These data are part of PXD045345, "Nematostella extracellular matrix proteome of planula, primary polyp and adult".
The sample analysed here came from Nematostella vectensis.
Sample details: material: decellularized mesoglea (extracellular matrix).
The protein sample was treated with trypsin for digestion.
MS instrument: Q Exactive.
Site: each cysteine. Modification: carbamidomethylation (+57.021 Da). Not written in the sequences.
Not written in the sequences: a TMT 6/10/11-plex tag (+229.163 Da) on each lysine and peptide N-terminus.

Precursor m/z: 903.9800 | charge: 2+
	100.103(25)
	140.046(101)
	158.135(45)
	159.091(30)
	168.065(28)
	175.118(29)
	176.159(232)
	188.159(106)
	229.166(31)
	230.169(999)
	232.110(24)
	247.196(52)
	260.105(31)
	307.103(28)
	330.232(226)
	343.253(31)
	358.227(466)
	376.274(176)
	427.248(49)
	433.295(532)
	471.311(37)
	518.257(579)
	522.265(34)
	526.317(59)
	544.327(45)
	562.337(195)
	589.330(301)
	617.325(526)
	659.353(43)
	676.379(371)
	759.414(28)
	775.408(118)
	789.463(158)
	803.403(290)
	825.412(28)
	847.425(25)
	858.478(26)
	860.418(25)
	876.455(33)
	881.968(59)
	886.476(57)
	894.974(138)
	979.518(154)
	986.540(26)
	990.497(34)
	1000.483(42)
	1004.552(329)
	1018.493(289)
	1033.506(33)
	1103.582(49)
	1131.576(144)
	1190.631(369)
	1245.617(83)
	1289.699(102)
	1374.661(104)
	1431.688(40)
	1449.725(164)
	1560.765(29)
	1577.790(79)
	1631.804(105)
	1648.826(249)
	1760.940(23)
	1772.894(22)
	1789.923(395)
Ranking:
1. QCVWTNINEGK | 0.99
Molecular formula: C73[13C]8H129N19[15N]2O23S; Calculated mass: 1805.9500 Da; Error: -2.5 ppm; Backbone bonds with an ion: 9 of 10; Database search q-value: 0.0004; From protein: CTHRC1 C-terminal domain-containing protein (NEMVEDRAFT_v1g197953, A7RJB4); Observed mass: 1805.945 Da; Residues whose order the peaks leave open: T5-N6
Interpreted peaks:
m/z 230.169: cleaved tag
m/z 518.257: b2
m/z 433.295: y2
m/z 617.325: b3
m/z 358.227: b1
m/z 676.379: y4
m/z 1190.631: y8
m/z 1004.552: y7
m/z 589.330: a3
m/z 803.403: b4
m/z 1018.493: b6
m/z 330.232: a1
m/z 562.337: y3
m/z 376.274: y1
m/z 1449.725: y10
m/z 789.463: y5
m/z 1131.576: b7
m/z 894.974: prec-H2O++
m/z 775.408: a4
m/z 1374.661: b9
m/z 1289.699: y9
m/z 1245.617: b8
m/z 886.476: y6-NH3
m/z 1103.582: a7
m/z 544.327: y3-H2O
m/z 659.353: y4-NH3
m/z 1000.483: b6-H2O
m/z 1431.688: b10
m/z 990.497: a6
m/z 260.105: internal CV
m/z 159.091: immonium W
m/z 986.540: y7-H2O
m/z 232.110: internal CV-CO